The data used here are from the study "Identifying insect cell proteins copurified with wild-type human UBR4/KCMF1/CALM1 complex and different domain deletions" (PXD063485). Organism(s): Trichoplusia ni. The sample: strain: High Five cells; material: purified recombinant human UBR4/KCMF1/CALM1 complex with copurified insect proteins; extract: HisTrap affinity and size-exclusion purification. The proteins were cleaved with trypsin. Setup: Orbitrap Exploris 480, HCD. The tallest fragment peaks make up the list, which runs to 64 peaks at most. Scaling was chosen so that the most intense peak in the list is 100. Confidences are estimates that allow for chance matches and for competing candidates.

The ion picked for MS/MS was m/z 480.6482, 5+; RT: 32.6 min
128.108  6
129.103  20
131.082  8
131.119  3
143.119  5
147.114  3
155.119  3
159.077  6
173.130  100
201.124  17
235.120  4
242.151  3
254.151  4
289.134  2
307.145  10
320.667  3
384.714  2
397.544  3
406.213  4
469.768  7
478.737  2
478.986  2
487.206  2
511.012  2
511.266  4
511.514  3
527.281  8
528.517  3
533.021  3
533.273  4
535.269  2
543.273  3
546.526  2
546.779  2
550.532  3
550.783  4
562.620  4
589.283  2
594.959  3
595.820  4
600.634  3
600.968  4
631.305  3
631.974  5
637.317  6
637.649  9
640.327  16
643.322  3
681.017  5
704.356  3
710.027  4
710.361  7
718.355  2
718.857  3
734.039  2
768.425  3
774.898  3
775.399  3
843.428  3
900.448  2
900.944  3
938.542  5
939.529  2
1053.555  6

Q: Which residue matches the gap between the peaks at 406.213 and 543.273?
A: Gap: 137.060 | Match: histidine (H) | Residue mass: 137.059

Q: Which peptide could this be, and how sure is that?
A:
1) TVASLQNHLNMHN[+0.9840]GIKPHVC[+57.0215]K: 98%

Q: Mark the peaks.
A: 129.103 [y1-H2O], 131.082 [internal AS-CO], 147.114 [y1], 159.077 [internal AS], 173.130 [a2], 201.124 [b2], 235.120 [internal PH], 242.151 [internal LQ], 254.151 [b3-H2O], 289.134 [y2-H2O], 307.145 [y2], 320.667 [y5++], 384.714 [y6++], 397.544 [y10+++], 406.213 [y3], 469.768 [y8++], 527.281 [y9++], 543.273 [y4], 562.620 [y14+++], 600.634 [y15+++], 600.968 [y15+++ iso1], 640.327 [y5], 643.322 [y16+++], 681.017 [y17+++], 710.027 [y18+++], 710.361 [y18+++ iso1], 718.355 [y12++], 718.857 [y12++ iso1], 768.425 [y6], 774.898 [y13++], 775.399 [y13++ iso1], 843.428 [y14++], 900.448 [y15++], 900.944 [y15++ iso1], 1053.555 [y9]

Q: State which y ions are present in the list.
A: y1, y2, y3, y4, y5, y6, y8, y9, y10, y12, y13, y14, y15, y16, y17 and y18.

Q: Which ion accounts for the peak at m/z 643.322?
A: The peak at m/z 643.322 is assigned to y16+++, which represents the last 16 residues (QNHLNMHNGIKPHVCK), charge 3+.